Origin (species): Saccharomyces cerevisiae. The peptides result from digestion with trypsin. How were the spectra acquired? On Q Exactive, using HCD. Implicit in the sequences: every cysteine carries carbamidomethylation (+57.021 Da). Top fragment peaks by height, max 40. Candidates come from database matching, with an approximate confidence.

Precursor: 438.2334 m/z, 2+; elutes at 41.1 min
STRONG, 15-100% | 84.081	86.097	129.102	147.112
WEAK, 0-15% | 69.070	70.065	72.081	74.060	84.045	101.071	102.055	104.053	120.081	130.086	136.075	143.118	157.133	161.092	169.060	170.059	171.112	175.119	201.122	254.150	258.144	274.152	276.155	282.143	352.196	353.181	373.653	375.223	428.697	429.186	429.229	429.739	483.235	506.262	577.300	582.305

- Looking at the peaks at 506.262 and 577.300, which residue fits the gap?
  The residue matching the gap of 71.038 is alanine (A), residue mass 71.037.

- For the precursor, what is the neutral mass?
  The m/z less the proton mass (1.00728), all multiplied by 2, is 874.452 Da.

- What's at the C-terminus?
  Lysine (K)

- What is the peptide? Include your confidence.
  QGLAMVEK, 99%

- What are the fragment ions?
  72.081: Imm-V
84.045: Imm-E-H2O
84.081: Imm-K-NH3
86.097: Imm-L/I
101.071: a1+
102.055: Imm-E
104.053: Imm-M
129.102: y1-H2O+
130.086: y1-NH3+
143.118: internal GL-CO
147.112: y1+
169.060: b2-NH3+
171.112: internal GL
258.144: y2-H2O+
276.155: y2+
282.143: b3-NH3+
352.196: b4-H2O+
353.181: b4-NH3+
375.223: y3+
429.229: prec-H2O++
483.235: b5-H2O+
506.262: y4+
577.300: y5+
582.305: b6-H2O+

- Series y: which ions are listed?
  y1, y2, y3, y4 and y5.

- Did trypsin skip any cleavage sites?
  No site was missed.